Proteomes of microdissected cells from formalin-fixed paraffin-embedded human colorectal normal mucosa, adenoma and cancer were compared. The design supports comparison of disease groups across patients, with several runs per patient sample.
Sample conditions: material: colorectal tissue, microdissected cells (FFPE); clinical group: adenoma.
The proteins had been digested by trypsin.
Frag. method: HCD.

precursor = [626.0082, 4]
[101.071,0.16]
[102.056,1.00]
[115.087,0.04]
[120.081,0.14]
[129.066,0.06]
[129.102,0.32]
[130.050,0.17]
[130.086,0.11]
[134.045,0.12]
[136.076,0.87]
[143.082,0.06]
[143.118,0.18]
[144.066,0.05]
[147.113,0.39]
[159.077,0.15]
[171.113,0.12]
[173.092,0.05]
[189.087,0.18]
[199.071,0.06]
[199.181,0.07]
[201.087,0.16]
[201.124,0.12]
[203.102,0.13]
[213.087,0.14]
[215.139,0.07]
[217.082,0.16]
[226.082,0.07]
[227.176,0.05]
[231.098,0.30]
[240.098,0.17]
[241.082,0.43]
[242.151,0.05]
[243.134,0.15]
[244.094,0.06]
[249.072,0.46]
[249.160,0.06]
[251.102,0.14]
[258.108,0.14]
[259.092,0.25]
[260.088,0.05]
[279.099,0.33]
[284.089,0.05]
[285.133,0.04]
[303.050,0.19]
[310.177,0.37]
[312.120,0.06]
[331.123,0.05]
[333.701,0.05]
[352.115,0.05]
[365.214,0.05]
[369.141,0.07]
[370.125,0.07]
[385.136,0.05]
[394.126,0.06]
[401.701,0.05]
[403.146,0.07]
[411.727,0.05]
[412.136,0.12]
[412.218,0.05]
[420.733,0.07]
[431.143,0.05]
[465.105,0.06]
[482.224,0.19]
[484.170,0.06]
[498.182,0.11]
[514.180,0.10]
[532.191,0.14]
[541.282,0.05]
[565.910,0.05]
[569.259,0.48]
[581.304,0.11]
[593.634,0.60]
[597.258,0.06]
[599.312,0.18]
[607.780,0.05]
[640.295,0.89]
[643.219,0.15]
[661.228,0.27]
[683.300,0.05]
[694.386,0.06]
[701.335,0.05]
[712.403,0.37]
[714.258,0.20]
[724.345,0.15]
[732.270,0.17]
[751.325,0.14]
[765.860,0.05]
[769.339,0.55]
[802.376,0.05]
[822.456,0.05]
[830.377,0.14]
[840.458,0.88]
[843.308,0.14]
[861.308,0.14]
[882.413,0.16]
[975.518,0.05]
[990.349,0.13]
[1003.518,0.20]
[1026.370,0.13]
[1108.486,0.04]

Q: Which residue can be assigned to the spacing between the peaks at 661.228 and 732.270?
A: It works out to 71.042, which fits alanine (A) (residue mass 71.037).

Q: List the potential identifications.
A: {"TEGDEEAEEEQEENLEASGDYK": "99%"}

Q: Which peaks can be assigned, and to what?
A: 101.071 Q immonium, 102.056 E immonium, 129.102 y1-18, 130.086 y1-17, 136.076 Y immonium, 147.113 y1, 203.102 a2, 213.087 b2-18, 231.098 b2, 260.088 internal SGD, 285.133 y5^2, 310.177 y2, 331.123 internal ASGD, 385.136 b4-18, 403.146 b4, 431.143 internal EGDE, 482.224 y4, 514.180 b5-18, 532.191 b5, 569.259 y5, 640.295 y6, 643.219 b6-18, 661.228 b6, 683.300 y12-17^2, 714.258 b7-18, 732.270 b7, 751.325 y7-18, 769.339 y7, 843.308 b8-18, 861.308 b8, 882.413 y8, 990.349 b9, 1108.486 y10-17

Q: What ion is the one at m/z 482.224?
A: m/z 482.224 is due to y4, that is, the last 4 residues (GDYK), charge 1+.

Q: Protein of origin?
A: X-ray repair cross-complementing protein 6 (XRCC6, P12956), residues 10 to 31.

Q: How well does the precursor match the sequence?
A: With a calculated m/z of 626.0044, the error comes to +6.1 ppm.

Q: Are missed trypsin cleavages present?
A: No missed cleavages.